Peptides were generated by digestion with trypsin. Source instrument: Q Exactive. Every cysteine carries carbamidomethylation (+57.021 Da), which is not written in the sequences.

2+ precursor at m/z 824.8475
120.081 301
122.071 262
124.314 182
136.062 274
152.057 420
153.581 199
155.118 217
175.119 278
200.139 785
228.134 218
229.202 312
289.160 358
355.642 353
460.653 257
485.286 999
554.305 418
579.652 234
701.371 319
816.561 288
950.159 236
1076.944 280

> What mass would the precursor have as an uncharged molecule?
1647.680 Da, the result of (m/z minus 1.00728) times 2.

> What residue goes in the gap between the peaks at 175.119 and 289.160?
Difference 114.041, in line with asparagine (N) (residue mass 114.043).

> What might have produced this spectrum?
NLNNS[Phospho]NLFS[Phospho]PVNR (99%)

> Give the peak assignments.
120.081 is imm(F), 175.119 is y1, 200.139 is a2, 228.134 is b2, 289.160 is y2, 485.286 is y4, 554.305 is y5-H3PO4, 701.371 is y6-H3PO4

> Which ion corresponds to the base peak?
The ion observed at m/z 485.286 is y4. It represents the last 4 residues (PVNR), charge 1+.

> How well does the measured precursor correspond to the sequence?
The calculated m/z equals 824.8477; accordingly, the error equals -0.2 ppm.

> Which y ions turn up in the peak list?
y1, y2 and y4.

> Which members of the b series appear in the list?
b2.